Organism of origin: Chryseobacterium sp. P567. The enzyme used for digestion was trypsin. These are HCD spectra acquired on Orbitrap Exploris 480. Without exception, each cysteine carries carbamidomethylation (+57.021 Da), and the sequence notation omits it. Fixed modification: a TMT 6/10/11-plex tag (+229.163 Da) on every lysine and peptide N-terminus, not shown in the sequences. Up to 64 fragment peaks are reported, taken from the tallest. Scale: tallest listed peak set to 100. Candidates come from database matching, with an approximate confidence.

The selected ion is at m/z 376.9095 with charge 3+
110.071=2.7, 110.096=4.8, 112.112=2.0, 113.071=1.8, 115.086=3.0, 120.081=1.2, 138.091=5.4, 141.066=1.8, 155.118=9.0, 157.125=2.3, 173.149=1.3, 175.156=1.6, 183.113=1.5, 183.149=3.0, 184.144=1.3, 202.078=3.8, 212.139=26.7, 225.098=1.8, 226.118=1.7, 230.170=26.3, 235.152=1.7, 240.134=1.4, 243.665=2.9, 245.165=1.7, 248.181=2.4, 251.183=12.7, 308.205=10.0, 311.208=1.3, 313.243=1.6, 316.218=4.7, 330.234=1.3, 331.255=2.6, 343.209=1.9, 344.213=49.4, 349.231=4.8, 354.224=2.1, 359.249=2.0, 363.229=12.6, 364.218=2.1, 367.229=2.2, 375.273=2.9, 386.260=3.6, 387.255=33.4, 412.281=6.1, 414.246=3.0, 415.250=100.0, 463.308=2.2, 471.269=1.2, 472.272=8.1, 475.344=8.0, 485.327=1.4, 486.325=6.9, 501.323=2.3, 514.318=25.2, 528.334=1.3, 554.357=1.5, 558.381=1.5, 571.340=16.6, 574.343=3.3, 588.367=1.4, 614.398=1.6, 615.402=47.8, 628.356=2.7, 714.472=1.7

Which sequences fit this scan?
* NAVGT[Dehydrated]VK, 90%

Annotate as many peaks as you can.
m/z 113.07: GT[Dehydrated]-28 internal
m/z 141.07: GT[Dehydrated] internal
m/z 155.12: T[Dehydrated]V-28 internal
m/z 183.11: T[Dehydrated]V internal
m/z 230.17: tag ion
m/z 240.13: VGT[Dehydrated] internal
m/z 308.21: y4^2+
m/z 316.22: a1
m/z 344.21: b1
m/z 359.25: y1-17
m/z 387.26: a2
m/z 415.25: b2
m/z 475.34: y2
m/z 486.33: a3
m/z 514.32: b3
m/z 558.38: y3
m/z 571.34: b4
m/z 615.40: y4
m/z 714.47: y5

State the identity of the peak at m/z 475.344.
The ion observed at m/z 475.344 is y2. It represents the last 2 residues (VK), charge 1+.